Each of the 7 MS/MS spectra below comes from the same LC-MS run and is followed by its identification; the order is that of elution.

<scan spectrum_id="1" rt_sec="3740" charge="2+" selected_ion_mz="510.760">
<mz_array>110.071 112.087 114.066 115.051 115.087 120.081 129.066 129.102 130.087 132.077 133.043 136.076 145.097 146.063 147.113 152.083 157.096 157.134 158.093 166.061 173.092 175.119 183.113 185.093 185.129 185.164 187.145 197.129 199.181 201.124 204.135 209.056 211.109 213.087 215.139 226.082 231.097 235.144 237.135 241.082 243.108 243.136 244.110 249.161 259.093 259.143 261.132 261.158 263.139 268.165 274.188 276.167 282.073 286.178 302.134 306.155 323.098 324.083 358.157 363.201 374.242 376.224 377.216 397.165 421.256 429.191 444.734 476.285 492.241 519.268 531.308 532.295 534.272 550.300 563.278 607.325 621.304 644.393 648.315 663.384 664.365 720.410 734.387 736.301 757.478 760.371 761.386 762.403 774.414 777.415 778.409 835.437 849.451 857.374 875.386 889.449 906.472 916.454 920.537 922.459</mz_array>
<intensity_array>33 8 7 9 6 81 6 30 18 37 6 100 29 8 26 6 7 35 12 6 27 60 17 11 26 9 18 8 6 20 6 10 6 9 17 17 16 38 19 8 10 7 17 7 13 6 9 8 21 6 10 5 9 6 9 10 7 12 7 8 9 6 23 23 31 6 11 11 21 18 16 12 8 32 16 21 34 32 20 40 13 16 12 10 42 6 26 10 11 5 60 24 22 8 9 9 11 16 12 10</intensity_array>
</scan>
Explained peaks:
- 175.119: y1 +R
- 274.188: y2 +V
- 421.256: y3 +F
- 550.300: y4 +E
- 663.384: y5 +L
- 778.409: y6 +D
- 906.472: y7 +Q
- 243.108: b2 +NQ
- 158.093: y1-NH3
- 761.386: y6-NH3
- 889.449: y7-NH3
- 444.734: y7-H2O^2
- 226.082: b2-NH3
- 112.087: imm(R-NH3)
- 120.081: imm(F)
Best candidate: NQDLEFVR, very high, 99%
PTMs: none
Molecular formula: C44H69N13O15
Explained intensity: 24%
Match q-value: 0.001

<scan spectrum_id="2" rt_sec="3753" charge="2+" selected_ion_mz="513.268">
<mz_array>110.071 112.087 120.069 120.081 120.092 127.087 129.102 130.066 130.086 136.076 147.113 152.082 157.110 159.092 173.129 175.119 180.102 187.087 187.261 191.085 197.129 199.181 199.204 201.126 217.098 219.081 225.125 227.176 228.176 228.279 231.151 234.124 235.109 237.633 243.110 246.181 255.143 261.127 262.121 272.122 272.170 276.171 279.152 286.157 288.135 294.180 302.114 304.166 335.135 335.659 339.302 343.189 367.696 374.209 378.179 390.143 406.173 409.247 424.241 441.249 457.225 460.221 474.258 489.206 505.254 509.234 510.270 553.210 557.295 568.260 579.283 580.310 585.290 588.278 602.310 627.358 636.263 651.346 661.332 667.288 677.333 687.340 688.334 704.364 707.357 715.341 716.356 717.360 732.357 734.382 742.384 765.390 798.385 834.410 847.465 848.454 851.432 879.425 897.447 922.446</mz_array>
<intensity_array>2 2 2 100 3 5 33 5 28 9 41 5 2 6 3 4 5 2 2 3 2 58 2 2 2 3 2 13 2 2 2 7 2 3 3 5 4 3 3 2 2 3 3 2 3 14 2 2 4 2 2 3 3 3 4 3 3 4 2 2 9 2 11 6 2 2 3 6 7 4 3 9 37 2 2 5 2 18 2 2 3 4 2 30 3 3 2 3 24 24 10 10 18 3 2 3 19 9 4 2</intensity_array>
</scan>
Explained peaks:
- 147.113: y1 +K
- 294.180: y2 +F
- 441.249: y3 +F
- 343.189: b2 +RW
- 457.225: b3 +N
- 585.290: b4 +Q
- 732.357: b5 +F
- 879.425: b6 +F
- 129.102: y1-H2O
- 130.086: y1-NH3
- 276.171: y2-H2O
- 568.260: b4-NH3
- 715.341: b5-NH3
- 557.295: a4
- 704.364: a5
- 851.432: a6
- 112.087: imm(R-NH3)
- 120.081: imm(F)
- 159.092: imm(W)
Best candidate: RWNQFFK, very high, 98%
PTMs: none
Molecular formula: C50H68N14O10
Explained intensity: 49%
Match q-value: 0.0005
Source protein: Endoplasmic reticulum transmembrane protein (692879, Q2F602)
Location: 31-37
Probable second peptide in the scan: LIM(+15.99)AGNYVK, charge 2, m/z 512.78; its peaks: b2 227.176, y2 246.181, b3 374.209, y3 409.247, y5 580.310, y6 651.346, y7 798.385

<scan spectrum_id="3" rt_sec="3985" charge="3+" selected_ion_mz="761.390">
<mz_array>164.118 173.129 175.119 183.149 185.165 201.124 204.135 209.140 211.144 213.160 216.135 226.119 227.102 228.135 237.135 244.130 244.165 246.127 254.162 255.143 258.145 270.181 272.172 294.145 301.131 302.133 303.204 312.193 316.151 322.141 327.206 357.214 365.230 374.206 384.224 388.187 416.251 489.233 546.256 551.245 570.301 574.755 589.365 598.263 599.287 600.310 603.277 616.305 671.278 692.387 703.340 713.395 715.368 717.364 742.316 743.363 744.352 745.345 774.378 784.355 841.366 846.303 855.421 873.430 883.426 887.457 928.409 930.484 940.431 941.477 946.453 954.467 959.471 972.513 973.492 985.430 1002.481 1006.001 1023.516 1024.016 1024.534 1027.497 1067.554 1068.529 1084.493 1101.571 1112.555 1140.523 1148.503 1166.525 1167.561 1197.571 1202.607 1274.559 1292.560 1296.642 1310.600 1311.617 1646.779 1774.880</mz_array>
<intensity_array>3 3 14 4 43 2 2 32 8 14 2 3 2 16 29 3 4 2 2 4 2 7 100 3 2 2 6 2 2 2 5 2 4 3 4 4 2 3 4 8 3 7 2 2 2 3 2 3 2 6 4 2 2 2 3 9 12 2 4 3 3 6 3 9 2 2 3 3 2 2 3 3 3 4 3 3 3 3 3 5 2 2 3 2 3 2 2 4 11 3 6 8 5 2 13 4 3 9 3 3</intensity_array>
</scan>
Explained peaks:
- 175.119: y1 +R
- 272.172: y2 +P
- 600.310: y5 +VND
- 713.395: y6 +I
- 873.430: y7 +C(+57.02)
- 715.368: y12^2
- 959.471: y16^2
- 1023.516: y17^2 +K
- 237.135: b2 +HV
- 365.230: b3 +K
- 1067.554: b9
- 1006.001: b17^2
- 254.162: y2-H2O
- 255.143: y2-NH3
- 855.421: y7-H2O
- 209.140: a2
- 327.206: internal IVN
- 374.206: internal PLY
- 489.233: internal PLYD
- 1024.016: y17^2 iso1
Best candidate: HVKPLYDVDDKVC(+57.02)IVNDPR, very high, 99%
PTMs: carbamidomethylation on C13
Molecular formula: C100H160N28O31S
Explained intensity: 39%
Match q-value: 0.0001

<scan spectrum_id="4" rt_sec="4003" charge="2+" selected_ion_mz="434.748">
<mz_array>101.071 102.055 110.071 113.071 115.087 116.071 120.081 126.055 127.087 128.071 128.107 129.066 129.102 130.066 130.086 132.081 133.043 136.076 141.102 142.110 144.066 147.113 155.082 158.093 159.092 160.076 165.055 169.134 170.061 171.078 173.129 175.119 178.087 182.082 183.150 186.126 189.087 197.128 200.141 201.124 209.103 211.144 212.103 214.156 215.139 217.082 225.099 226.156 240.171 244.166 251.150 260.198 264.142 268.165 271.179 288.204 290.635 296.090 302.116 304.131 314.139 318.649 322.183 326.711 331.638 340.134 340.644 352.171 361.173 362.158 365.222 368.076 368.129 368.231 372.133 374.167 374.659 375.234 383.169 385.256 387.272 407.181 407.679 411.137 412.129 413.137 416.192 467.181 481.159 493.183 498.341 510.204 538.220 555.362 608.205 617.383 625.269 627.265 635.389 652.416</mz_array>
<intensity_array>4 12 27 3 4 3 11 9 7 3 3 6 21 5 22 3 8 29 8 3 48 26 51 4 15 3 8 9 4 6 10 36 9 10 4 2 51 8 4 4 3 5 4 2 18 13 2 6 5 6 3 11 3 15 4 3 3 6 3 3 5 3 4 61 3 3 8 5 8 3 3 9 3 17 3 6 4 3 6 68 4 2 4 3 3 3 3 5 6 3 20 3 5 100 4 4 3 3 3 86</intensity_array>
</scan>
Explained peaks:
- 175.119: y1 +R
- 288.204: y2 +L
- 385.256: y3 +P
- 498.341: y4 +L
- 555.362: y5 +G
- 652.416: y6 +P
- 326.711: y6^2
- 217.082: b2 +DT
- 158.093: y1-NH3
- 271.179: y2-NH3
- 368.231: y3-NH3
- 635.389: y6-NH3
- 189.087: a2
- 127.087: internal PG-CO
- 155.082: internal PG
- 183.150: internal LP-CO
- 211.144: internal LP
- 268.165: internal PGL
- 365.222: internal PGLP
Best candidate: DTPGLPLR, very high, 99%
PTMs: none
Molecular formula: C38H65N11O12
Explained intensity: 49%
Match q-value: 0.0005

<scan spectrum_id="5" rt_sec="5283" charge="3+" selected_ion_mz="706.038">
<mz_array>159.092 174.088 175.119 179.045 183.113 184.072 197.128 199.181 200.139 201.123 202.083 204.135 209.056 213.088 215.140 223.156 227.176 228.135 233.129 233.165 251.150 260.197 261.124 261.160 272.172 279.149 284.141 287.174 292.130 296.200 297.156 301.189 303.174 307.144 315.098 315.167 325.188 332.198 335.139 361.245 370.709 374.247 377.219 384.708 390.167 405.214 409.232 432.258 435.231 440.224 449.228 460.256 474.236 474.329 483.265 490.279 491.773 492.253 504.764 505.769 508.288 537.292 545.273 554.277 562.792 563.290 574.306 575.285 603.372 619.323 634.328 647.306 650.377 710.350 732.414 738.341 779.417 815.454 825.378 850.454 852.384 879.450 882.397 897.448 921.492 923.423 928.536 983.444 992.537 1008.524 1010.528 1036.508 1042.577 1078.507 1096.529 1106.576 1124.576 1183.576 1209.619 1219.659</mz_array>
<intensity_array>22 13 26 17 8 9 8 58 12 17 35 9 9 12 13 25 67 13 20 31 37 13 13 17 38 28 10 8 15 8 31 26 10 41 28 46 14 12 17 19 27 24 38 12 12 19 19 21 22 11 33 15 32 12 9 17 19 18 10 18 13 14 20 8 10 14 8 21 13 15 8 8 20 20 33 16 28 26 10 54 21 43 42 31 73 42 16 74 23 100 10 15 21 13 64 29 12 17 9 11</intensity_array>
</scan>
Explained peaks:
- 260.197: y2 +LK
- 361.245: y3 +T
- 474.329: y4 +L
- 603.372: y5 +E
- 732.414: y6 +E
- 879.450: y7 +M(+15.99)
- 440.224: y7^2
- 992.537: y8 +L
- 1106.576: y9 +N
- 1219.659: y10 +I
- 251.150: b2 +HL
- 508.288: b4 +KE
- 303.174: b5^2 +P
- 384.708: b6^2 +Y
- 897.448: b7 +E
- 449.228: b7^2
- 1010.528: b8 +I
- 505.769: b8^2
- 1124.576: b9 +N
- 562.792: b9^2
- 815.454: y7-CH4SO
- 928.536: y8-CH4SO
- 1042.577: y9-CH4SO
- 545.273: y9-NH3^2
- 490.279: b4-H2O
- 554.277: b9-NH3^2
- 223.156: a2
- 390.167: internal EPY
- 563.290: b9^2 iso1
Best candidate: HLKEPYEINLM(+15.99)EELTLK, very high, 99%
PTMs: oxidation on M11
Molecular formula: C95H154N22O30S
Explained intensity: 24%
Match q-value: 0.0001
Source protein: RNA helicase (A0A8R2LZM7)
Location: 251-267

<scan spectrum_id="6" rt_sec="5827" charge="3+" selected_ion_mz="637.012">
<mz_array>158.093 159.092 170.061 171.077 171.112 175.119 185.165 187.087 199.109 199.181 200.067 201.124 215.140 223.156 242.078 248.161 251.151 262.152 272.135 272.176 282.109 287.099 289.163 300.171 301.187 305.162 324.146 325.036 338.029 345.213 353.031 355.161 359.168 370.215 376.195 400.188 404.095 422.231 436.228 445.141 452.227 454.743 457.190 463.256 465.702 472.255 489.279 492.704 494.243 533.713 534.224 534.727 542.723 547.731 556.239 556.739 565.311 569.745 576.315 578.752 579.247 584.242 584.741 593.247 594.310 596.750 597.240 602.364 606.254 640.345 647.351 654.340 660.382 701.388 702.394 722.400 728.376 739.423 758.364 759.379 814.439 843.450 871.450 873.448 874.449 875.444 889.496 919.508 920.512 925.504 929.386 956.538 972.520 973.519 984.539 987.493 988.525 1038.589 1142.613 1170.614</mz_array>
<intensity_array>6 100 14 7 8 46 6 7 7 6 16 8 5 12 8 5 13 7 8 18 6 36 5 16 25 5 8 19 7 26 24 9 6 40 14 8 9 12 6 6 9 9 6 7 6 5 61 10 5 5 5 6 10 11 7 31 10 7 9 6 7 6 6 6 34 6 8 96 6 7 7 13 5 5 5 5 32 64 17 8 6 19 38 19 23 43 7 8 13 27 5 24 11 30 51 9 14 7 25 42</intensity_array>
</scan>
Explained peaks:
- 175.119: y1 +R
- 289.163: y2 +N
- 376.195: y3 +S
- 489.279: y4 +L
- 602.364: y5 +L
- 739.423: y6 +H
- 370.215: y6^2
- 925.504: y7 +W
- 463.256: y7^2
- 1038.589: y8 +L
- 889.496: y15^2
- 758.364: b7
- 871.450: b8 +I
- 436.228: b8^2
- 984.539: b9 +L
- 1170.614: b10 +W
- 654.340: b11^2 +H
- 158.093: y1-NH3
- 272.135: y2-NH3
- 359.168: y3-NH3
- 472.255: y4-NH3
- 722.400: y6-NH3
- 454.743: y7-NH3^2
- 843.450: a8
- 956.538: a9
- 1142.613: a10
- 171.112: internal GI
- 199.109: internal PT
- 201.124: internal LS
- 223.156: internal HL-CO
- 251.151: internal HL
- 272.176: internal LW-CO
- 300.171: internal LW
- 324.146: internal WH
- 159.092: imm(W)
Best candidate: MSQRPTGILWHLLSNR, very high, 99%
PTMs: none
Molecular formula: C84H137N27O22S
Explained intensity: 53%
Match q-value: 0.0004
Source protein: Methenyltetrahydrofolate synthase domain-containing protein (A0A8R2AK25)
Location: 238-253

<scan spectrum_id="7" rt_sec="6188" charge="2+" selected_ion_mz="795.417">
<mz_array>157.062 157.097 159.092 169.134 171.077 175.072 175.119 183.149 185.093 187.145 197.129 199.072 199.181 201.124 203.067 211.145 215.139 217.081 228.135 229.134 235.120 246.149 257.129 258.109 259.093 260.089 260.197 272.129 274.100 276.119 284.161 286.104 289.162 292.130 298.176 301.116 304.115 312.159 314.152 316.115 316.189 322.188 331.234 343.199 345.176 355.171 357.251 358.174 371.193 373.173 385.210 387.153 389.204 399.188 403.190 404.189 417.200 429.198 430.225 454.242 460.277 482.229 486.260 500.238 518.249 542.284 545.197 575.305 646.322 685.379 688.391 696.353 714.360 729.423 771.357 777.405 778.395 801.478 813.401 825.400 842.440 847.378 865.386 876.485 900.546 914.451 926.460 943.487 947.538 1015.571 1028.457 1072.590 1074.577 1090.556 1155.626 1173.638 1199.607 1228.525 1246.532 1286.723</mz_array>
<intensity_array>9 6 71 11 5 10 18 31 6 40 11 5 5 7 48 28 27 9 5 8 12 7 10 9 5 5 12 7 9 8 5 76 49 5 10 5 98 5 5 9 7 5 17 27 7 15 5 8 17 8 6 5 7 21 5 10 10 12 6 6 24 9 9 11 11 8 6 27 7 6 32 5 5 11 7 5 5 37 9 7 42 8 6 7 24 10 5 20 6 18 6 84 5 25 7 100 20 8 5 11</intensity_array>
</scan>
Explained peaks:
- 260.197: y2 +LK
- 331.234: y3 +A
- 460.277: y4 +E
- 575.305: y5 +D
- 688.391: y6 +L
- 801.478: y7 +L
- 900.546: y8 +V
- 1015.571: y9 +D
- 1072.590: y10 +G
- 1173.638: y11 +T
- 1286.723: y12 +L
- 203.067: b2 +SD
- 304.115: b3 +T
- 417.200: b4 +L
- 518.249: b5 +T
- 1155.626: y11-H2O
- 685.379: y13-H2O^2
- 286.104: b3-H2O
- 399.188: b4-H2O
- 500.238: b5-H2O
- 771.357: b8-H2O
- 175.072: a2
- 276.119: a3
- 389.204: a4
- 187.145: internal TL-CO
- 197.129: internal TL-H2O
- 199.072: internal DT-H2O
- 215.139: internal TL
- 217.081: internal DT
- 298.176: internal TLT-H2O
- 316.115: internal DEA
- 316.189: internal TLT
- 373.173: internal TGDV
- 385.210: internal GDVL
- 429.198: internal LDEA
Best candidate: SDTLTGDVLLDEALK, very high, 99%
PTMs: none
Molecular formula: C68H116N16O27
Explained intensity: 54%
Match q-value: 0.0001
Source protein: Golgi phosphoprotein 3 (101743324, A0A8R2AKS3)
Location: 111-125

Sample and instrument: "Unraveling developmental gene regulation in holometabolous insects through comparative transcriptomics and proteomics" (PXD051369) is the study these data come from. The sample under study is from Bombyx mori. Sample conditions: material: whole animal; time: egg, freshly laid (white); stage: egg. Enzymatic digestion was performed using trypsin. Recorded with HCD fragmentation (instrument: Orbitrap Exploris 480).